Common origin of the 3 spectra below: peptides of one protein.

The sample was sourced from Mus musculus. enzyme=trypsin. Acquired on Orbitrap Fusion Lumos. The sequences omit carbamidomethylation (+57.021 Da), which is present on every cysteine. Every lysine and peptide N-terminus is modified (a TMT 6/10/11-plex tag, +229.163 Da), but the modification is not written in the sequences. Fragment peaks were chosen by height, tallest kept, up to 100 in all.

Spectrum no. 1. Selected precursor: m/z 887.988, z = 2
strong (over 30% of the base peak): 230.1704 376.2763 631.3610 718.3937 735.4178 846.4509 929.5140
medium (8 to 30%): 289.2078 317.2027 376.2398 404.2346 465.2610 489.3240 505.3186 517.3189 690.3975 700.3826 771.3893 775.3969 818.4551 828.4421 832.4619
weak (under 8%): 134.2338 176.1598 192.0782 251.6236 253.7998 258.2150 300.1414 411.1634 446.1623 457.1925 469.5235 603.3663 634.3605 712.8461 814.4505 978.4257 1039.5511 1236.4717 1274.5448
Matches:
#1 SSLNSQPPTEEK - 99%
Annotation: 230.1704 cleaved tag; 289.2078 a1+; 317.2027 b1+; 376.2398 a2+; 376.2763 y1+; 404.2346 b2+; 457.1925 internal PTEE; 465.2610 y6++; 489.3240 a3+; 505.3186 y2+; 517.3189 b3+; 603.3663 a4+; 631.3610 b4+; 634.3605 y3+; 690.3975 a5+; 700.3826 b5-H2O+; 718.3937 b5+; 814.4505 y5-H2O+; 818.4551 a6+; 828.4421 b6-H2O+; 832.4619 y5+; 846.4509 b6+; 929.5140 y6+

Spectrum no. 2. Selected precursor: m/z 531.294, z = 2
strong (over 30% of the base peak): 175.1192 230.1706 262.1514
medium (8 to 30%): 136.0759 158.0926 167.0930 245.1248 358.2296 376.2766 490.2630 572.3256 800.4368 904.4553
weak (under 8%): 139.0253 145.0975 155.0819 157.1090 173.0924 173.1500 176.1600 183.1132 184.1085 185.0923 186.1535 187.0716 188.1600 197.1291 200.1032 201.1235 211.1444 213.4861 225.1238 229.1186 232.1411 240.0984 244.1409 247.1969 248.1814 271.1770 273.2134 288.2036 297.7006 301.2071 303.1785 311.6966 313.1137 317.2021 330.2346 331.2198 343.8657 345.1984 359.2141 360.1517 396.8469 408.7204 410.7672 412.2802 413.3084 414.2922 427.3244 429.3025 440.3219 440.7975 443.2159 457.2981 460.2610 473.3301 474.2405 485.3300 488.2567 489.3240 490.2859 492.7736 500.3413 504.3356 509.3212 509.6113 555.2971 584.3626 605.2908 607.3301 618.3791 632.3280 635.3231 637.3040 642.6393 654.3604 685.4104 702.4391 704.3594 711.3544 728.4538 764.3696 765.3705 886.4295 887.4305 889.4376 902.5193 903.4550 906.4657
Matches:
#1 QVDLDSR - 99%
Annotation: 157.1090 y1-H2O+; 158.0926 y1-NH3+; 175.1192 y1+; 201.1235 internal DL-CO; 229.1186 internal DL; 230.1706 cleaved tag; 244.1409 y2-H2O+; 245.1248 y2-NH3+; 262.1514 y2+; 330.2346 a1+; 358.2296 b1+; 360.1517 y3-NH3+; 429.3025 a2+; 443.2159 internal VDLD; 457.2981 b2+; 490.2630 y4+; 555.2971 b3-NH3+; 572.3256 b3+; 605.2908 y5+; 685.4104 b4+; 704.3594 y6+; 800.4368 b5+

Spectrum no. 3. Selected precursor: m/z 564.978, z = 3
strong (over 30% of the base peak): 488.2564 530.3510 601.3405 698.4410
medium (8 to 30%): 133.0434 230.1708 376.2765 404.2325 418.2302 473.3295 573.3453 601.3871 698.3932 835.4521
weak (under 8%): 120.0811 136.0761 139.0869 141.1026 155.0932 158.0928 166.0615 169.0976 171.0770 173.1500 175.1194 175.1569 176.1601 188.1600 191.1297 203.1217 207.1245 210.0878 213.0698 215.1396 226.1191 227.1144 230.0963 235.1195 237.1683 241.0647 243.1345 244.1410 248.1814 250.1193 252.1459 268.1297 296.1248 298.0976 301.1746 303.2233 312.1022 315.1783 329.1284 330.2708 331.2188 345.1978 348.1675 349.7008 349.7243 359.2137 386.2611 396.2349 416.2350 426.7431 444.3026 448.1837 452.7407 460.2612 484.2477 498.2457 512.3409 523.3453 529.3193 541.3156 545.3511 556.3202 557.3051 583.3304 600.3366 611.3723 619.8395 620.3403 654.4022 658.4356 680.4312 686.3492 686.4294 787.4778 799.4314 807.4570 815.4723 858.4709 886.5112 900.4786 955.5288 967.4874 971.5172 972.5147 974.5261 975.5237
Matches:
#1 EELPHCPAGPK - 99%
Annotation: 133.0434 imm(C(cam)); 141.1026 internal PA-CO; 169.0976 internal PA; 207.1245 internal PH-CO; 215.1396 internal EL-CO; 226.1191 internal PAG; 230.1708 cleaved tag; 235.1195 internal PH; 237.1683 y2++; 243.1345 internal EL; 298.0976 internal HC; 329.1284 internal CPA; 331.2188 a1+; 349.7243 y5++; 359.2137 b1+; 376.2765 y1+; 418.2302 b5++; 460.2612 a2+; 473.3295 y2+; 488.2564 b2+; 498.2457 b6++; 512.3409 y3-H2O+; 530.3510 y3+; 573.3453 a3+; 583.3304 b3-H2O+; 601.3405 b3+; 601.3871 y4+; 698.3932 b4+; 698.4410 y5+; 807.4570 a5+; 835.4521 b5+; 858.4709 y6+

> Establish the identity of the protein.
E3 ubiquitin-protein ligase MYCBP2 (Mycbp2, Q7TPH6).